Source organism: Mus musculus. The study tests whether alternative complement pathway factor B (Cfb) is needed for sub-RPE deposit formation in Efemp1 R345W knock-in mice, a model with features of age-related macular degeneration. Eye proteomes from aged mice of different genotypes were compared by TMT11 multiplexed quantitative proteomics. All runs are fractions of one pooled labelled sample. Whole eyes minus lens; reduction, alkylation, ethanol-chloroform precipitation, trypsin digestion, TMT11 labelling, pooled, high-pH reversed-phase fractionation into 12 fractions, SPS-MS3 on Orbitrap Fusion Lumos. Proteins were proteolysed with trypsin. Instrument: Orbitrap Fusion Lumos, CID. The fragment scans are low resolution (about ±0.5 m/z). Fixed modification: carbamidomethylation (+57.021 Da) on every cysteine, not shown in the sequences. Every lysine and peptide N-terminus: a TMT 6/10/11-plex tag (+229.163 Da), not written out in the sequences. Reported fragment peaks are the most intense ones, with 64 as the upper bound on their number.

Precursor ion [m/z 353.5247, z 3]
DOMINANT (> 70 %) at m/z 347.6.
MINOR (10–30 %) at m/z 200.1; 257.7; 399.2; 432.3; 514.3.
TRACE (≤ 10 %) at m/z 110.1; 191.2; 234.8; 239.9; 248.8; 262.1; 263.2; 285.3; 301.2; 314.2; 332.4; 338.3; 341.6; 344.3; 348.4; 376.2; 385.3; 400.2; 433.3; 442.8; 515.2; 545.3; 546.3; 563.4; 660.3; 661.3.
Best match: AMLDHSR
Reliability: confident
Mass error: -1.8 ppm | Share of listed intensity explained: 87% | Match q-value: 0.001 | Precursor neutral mass: 1057.552 Da | Order taken from the database: S6-R7
Fragment matches: [(110.1, "imm H"), (200.1, "y(3) 2+"), (248.8, "y(4)-H2O 2+"), (257.7, "y(4) 2+"), (262.1, "y(2)"), (301.2, "b(1)"), (347.6, "prec-H2O 3+"), (399.2, "y(3)"), (400.2, "y(3) M+1"), (432.3, "b(2)"), (433.3, "b(2) M+1"), (514.3, "y(4)"), (515.2, "y(4) M+1"), (545.3, "b(3)"), (546.3, "b(3) M+1"), (660.3, "b(4)"), (661.3, "b(4) M+1")]